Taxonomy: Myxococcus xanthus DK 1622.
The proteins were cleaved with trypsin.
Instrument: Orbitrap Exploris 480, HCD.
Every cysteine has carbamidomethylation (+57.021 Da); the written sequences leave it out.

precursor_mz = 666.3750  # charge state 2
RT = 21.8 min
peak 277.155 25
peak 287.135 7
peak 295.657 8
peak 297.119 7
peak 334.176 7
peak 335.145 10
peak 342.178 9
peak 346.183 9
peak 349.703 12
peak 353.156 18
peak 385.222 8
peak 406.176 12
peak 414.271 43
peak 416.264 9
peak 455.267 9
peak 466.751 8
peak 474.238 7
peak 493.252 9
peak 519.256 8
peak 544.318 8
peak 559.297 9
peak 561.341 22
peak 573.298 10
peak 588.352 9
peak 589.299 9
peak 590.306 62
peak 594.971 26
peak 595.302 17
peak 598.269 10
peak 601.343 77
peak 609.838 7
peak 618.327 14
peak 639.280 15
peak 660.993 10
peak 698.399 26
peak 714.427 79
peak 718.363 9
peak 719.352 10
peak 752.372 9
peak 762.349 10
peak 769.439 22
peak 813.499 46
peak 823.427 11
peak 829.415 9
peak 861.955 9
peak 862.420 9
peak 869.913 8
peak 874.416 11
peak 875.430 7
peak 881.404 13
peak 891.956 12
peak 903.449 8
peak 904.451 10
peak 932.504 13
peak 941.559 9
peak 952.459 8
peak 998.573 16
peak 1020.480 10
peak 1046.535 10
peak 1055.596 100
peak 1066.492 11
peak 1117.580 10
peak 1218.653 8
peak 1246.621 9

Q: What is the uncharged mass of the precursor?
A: 1330.735 Da, found by subtracting 1.00728 from the m/z and multiplying the difference by 2.

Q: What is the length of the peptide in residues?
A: Its length is 12 residues.

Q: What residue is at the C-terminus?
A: Arginine [R].

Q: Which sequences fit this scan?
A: LYGGQVIGQQLR (confidence 99%)

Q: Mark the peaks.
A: 277.16 = b2, 334.18 = b3, 342.18 = int(GGQV), 416.26 = y3, 519.26 = b5, 544.32 = y4, 601.34 = y5, 609.84 = y11^2, 618.33 = b6, 714.43 = y6, 813.50 = y7, 941.56 = y8, 998.57 = y9, 1055.60 = y10, 1218.65 = y11

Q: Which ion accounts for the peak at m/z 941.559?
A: m/z 941.559 is identified as y8, representing the last 8 residues (QVIGQQLR), charge 1+.